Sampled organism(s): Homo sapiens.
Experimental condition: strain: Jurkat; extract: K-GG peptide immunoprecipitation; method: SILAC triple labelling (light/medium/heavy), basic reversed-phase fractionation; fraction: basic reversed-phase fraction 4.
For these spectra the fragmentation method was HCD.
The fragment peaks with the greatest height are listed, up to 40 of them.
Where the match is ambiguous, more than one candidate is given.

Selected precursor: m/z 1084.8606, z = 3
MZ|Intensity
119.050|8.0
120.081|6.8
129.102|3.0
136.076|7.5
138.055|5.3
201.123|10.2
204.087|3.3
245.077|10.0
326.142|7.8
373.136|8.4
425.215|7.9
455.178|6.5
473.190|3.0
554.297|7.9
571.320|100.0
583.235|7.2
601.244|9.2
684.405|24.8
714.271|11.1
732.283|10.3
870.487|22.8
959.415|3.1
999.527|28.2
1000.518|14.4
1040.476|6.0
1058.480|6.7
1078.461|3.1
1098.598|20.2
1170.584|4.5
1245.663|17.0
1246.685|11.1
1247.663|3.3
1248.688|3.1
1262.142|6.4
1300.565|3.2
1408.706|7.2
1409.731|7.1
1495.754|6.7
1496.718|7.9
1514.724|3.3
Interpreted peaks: y5 = 571.320; y6 = 684.405; y7 = 870.487; y8 = 999.527; y9 = 1098.598; y10 = 1245.663; y12 = 1495.754; y1-H2O = 129.102; y5-NH3 = 554.297; DE internal = 245.077; DEQ internal = 373.136; PNNV internal = 425.215; EVDE internal = 473.190; F immonium = 120.081; Y immonium = 136.076
Possible identities:
1) KEVDEQMLNVQNKNSSYFVEWIPNNVK	fairly high
Share of listed intensity explained: 62%
Backbone bonds with an ion: 7 of 26
Observed mass: 3251.560 Da
Order not shown by the fragments: K1-S15, S16-Y17, P23-K27